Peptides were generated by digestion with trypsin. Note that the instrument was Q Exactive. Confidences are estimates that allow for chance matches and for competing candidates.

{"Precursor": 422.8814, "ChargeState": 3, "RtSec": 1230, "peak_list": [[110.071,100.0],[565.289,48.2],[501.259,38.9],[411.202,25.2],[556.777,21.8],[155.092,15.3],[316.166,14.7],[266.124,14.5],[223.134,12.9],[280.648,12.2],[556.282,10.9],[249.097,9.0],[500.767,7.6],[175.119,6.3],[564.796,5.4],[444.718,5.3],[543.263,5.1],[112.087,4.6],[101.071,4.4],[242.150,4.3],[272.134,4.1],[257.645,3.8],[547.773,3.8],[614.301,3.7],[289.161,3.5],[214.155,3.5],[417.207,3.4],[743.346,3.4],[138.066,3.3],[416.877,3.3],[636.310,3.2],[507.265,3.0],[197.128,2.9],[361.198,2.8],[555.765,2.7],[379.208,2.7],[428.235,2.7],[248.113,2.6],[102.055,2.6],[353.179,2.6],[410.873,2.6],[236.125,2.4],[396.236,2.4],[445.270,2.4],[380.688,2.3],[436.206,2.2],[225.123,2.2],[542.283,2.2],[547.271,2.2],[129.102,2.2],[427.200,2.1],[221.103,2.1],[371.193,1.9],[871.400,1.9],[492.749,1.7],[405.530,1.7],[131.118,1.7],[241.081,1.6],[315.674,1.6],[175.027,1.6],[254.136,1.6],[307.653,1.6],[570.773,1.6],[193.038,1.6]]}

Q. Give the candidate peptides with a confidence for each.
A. HQLQEAN[+0.9840]RNR
How sure: secure

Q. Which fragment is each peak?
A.
imm H: 110.07
y(9)++: 565.29
y(8)++: 501.26
y(9)-NH3++: 556.78
y(5)++: 316.17
b(2): 266.12
y(3)++: 223.13
y(4)++: 280.65
y(9)-H2O++: 556.28
b(2)-NH3: 249.10
y(1): 175.12
y(7)++: 444.72
y(4)-NH3: 543.26
imm R-NH3: 112.09
imm Q: 101.07
QL internal: 242.15
y(2)-NH3: 272.13
y(5)-NH3: 614.30
y(2): 289.16
QL-CO internal: 214.16
prec-NH3+++: 417.21
y(6)-NH3: 743.35
prec-H2O+++: 416.88
b(5): 636.31
b(4): 507.27
b(3)-H2O: 361.20
b(3): 379.21
y(3)-NH3: 428.24
b(2)-H2O: 248.11
imm E: 102.06
LQE-H2O internal: 353.18
y(6)++: 380.69
y(7)-NH3++: 436.21
LQE internal: 371.19
y(7)-NH3: 871.40
y(8)-NH3++: 492.75
b(4)++: 254.14
y(5)-NH3++: 307.65

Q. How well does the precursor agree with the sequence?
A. Taking 422.8814 as the calculated m/z, the error equals -0.1 ppm.

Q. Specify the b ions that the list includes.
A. b2, b3, b4 and b5.

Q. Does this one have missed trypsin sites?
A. 1 skipped, after R8.

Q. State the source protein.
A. Clustered mitochondria protein homolog (Cluh, Q5SW19, Mus musculus), residues 1266 to 1275.